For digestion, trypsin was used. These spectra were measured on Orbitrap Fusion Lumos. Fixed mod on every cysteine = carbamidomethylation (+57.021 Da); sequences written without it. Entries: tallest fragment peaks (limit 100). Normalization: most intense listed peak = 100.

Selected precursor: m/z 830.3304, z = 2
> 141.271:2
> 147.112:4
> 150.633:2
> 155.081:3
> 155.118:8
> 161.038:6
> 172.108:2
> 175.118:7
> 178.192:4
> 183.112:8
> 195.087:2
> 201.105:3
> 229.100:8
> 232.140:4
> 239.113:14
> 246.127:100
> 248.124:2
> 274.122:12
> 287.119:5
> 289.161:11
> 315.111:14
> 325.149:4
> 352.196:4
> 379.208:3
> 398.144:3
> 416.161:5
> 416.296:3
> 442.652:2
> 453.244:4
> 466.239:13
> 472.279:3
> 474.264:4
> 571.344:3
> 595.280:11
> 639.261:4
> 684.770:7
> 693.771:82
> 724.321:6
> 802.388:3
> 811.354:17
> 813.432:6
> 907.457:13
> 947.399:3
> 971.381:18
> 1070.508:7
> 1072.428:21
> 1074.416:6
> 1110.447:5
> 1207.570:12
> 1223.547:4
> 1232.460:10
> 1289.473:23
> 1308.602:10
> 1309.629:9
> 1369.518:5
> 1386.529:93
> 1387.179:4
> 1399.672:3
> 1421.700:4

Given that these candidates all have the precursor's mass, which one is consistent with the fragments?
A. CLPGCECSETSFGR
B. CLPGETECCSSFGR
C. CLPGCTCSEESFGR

C fits best. Matching b and y ions: 10 for A, 9 for B and 14 for C.

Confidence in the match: near certain
Peak assignments:
155.081,internal PG
175.118,y1
232.140,y2
246.127,a2
274.122,b2
315.111,internal PGC
379.208,y3
466.239,y4
595.280,y5
684.770,y12-H2O++
693.771,y12++
724.321,y6
811.354,y7
971.381,y8
1072.428,y9
1232.460,y10
1289.473,y11
1369.518,y12-NH3
1386.529,y12